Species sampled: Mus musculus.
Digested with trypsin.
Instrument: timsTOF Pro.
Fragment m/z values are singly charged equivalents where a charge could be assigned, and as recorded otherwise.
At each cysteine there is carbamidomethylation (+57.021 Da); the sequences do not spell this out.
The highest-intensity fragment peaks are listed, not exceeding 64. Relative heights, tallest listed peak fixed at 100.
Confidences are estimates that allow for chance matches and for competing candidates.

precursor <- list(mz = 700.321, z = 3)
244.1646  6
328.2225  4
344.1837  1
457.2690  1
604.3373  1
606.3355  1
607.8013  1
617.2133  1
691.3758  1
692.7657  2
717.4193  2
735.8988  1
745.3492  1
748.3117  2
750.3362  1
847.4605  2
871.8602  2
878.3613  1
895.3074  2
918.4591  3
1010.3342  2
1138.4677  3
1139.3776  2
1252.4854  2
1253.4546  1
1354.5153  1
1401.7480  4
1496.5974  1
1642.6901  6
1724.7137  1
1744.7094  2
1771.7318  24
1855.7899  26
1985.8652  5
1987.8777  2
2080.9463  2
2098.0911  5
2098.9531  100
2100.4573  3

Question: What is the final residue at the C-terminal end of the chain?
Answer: That is lysine (K).

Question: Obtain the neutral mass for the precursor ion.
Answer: The expression (m/z − 1.00728) × 3 evaluates to 2097.941 Da.

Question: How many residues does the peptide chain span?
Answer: Length: 16 residues.

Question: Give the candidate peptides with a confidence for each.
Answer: LK[hydroxyisobutyryl]EFLEDYDDDRDDPK [probable]

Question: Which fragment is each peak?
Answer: 244.1646 -> y2, 745.3492 -> y6, 1138.4677 -> y9, 748.3117 -> y12(2+), 1642.6901 -> y13, 1771.7318 -> y14, 1985.8652 -> y15, 328.2225 -> b2, 457.2690 -> b3, 604.3373 -> b4, 717.4193 -> b5, 1855.7899 -> b14, 2098.9531 -> parent

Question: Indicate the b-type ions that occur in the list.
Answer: b2, b3, b4, b5 and b14.

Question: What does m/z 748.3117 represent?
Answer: m/z 748.3117 is labelled y12(2+), which refers to the last 12 residues (LEDYDDDRDDPK), charge 2+.

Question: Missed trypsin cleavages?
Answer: 1, located after R12.